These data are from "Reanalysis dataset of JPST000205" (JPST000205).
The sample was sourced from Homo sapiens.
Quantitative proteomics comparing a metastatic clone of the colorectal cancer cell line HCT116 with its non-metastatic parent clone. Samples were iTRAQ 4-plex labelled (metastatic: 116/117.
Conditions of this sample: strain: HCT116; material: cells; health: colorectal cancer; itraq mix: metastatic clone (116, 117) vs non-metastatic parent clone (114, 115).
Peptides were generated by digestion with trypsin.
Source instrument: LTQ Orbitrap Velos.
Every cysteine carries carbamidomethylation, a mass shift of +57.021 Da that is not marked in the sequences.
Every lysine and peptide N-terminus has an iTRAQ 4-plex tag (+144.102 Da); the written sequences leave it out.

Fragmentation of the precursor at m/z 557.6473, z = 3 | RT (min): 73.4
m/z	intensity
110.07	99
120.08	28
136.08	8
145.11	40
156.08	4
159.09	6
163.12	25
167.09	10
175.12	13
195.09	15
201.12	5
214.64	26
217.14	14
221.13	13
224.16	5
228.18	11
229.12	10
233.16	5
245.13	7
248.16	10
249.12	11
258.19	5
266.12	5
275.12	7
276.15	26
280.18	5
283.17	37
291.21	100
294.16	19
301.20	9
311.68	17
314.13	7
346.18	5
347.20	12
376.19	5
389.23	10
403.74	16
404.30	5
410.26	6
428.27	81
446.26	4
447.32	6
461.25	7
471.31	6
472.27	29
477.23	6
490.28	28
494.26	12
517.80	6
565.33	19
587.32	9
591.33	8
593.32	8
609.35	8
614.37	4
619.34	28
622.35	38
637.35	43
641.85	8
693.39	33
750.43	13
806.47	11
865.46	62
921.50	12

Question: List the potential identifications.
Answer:
* MITFIDLAGHHK (confidence 99%)

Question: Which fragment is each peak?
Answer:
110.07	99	imm H
120.08	28	imm F
136.08	8	none
145.11	40	tag ion
156.08	4	none
159.09	6	none
163.12	25	none
167.09	10	int GH-CO
175.12	13	none
195.09	15	int GH
201.12	5	int ID-CO
214.64	26	y2^2+
217.14	14	none
221.13	13	int TF-CO
224.16	5	none
228.18	11	none
229.12	10	int ID
233.16	5	none
245.13	7	none
248.16	10	a1
249.12	11	int TF
258.19	5	none
266.12	5	int AGH
275.12	7	int HH
276.15	26	b1
280.18	5	none
283.17	37	y3^2+
291.21	100	y1
294.16	19	none
301.20	9	none
311.68	17	y4^2+
314.13	7	none
346.18	5	none
347.20	12	y5^2+
376.19	5	int FID
389.23	10	b2
403.74	16	y6^2+
404.30	5	none
410.26	6	y2-H2O
428.27	81	y2
446.26	4	none
447.32	6	none
461.25	7	y7^2+
471.31	6	none
472.27	29	b3-H2O
477.23	6	int TFID
490.28	28	b3
494.26	12	none
517.80	6	y8^2+
565.33	19	y3
587.32	9	none
591.33	8	y9^2+
593.32	8	none
609.35	8	a4
614.37	4	none
619.34	28	b4-H2O
622.35	38	y4
637.35	43	b4
641.85	8	y10^2+
693.39	33	y5
750.43	13	b5
806.47	11	y6
865.46	62	b6
921.50	12	y7

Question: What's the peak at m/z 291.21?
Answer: m/z 291.21 corresponds to y1, i.e. the last residue (K), charge 1+.

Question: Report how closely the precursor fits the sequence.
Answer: The error is -1.0 ppm relative to the theoretical m/z of 557.6479.